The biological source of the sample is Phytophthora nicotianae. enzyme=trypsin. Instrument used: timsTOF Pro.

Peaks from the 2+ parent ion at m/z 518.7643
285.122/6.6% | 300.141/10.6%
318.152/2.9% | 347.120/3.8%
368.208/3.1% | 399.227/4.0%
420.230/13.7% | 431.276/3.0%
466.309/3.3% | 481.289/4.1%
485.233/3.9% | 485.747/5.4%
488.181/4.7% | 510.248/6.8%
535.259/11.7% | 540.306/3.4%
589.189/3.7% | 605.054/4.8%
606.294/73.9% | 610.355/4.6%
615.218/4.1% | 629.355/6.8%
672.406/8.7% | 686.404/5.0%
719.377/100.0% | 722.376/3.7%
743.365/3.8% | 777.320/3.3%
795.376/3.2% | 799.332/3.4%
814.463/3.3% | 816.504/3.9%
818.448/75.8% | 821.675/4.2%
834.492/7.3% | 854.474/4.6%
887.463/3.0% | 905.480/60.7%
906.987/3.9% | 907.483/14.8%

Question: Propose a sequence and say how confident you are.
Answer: MSVLADC(cam)LK, probability 0.99

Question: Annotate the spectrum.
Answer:
y6: 719.38
y7: 818.45
y5: 606.29
y8: 905.48
y3: 420.23
y4: 535.26
b3-H2O: 300.14
prec-NH3++: 510.25
internal-VLAD: 399.23
b7: 777.32
y8-H2O: 887.46
b3: 318.15

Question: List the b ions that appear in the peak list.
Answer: b3 and b7.

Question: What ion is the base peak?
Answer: Peak m/z 719.377 -> y6: the last 6 residues (LADCLK), charge 1+.

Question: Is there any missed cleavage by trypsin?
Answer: No.

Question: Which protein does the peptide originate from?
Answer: 40S ribosomal protein S15a (AM587_10013052, W2M3F1), residues 4 to 12.